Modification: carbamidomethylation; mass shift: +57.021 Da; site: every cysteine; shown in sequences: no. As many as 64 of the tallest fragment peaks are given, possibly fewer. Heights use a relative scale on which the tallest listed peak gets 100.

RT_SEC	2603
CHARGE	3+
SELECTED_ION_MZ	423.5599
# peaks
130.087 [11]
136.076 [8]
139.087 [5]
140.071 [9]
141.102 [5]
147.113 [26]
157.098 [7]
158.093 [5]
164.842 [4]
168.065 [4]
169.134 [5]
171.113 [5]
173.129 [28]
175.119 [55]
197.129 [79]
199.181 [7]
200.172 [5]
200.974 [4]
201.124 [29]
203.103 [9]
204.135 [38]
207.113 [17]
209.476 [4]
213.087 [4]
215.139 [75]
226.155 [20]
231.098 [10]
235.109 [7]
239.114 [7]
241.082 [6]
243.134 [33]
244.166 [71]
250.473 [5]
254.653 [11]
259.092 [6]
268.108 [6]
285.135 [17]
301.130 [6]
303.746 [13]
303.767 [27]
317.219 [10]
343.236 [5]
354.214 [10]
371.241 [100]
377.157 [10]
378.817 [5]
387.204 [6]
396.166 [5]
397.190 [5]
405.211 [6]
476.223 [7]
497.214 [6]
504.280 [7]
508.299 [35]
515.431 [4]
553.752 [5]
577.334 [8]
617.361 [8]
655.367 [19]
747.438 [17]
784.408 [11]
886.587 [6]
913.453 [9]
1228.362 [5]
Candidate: EILEEFHPVR
Confidence in the match: 99%
Mods: none | Calculated monoisotopic mass: 1267.6561 Da | Mass error: +1.4 ppm | Explained intensity: 36% | Cleavages seen: 7 of 9 | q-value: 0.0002 | Source protein: NADH:ubiquinone oxidoreductase subunit C2 (NDUFC2, A0A5F5PYN9) | Taxon: Equus caballus
Peaks accounted for: y1 (175.119), y3 (371.241), y4 (508.299), y4^2+ (254.653), y5 (655.367), y6 (784.408), y7 (913.453), b2 (243.134), y1-17 (158.093), y3-17 (354.214), a2 (215.139)

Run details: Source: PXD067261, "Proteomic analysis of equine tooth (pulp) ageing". The material is from Equus caballus. Recorded for this sample: material: dental pulp of cheek tooth; extract: guanidine hydrochloride extract. Protein cleavage by trypsin. Spectra from Q Exactive HF.